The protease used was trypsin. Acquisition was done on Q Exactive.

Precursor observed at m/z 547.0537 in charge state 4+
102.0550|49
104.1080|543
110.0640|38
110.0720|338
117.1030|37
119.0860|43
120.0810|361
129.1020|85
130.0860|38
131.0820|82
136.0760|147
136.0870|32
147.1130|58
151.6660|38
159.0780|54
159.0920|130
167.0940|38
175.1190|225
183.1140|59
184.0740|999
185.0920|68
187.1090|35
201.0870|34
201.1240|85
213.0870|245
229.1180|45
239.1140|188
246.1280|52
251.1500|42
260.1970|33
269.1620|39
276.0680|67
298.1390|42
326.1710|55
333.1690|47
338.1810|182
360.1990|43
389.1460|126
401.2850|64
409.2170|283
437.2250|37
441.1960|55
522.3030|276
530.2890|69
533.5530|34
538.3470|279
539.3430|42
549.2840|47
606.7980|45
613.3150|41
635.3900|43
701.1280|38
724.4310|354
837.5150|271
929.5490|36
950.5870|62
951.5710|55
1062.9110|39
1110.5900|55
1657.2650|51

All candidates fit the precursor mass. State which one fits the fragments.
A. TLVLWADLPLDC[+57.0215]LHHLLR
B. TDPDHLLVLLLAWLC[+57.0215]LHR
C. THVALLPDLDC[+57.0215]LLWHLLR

C

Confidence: near certain, 99%
Annotated peaks: immonium H (110.0720) | immonium W (159.0920) | y1 (175.1190) | b2 (239.1140) | internal-LPD (326.1710) | b3 (338.1810) | internal-LDC[+57.0215] (389.1460) | y3 (401.2850) | b4 (409.2170) | internal-PDLD (441.1960) | b5 (522.3030) | y4 (538.3470) | b6 (635.3900) | y5 (724.4310) | y6 (837.5150) | y7 (950.5870)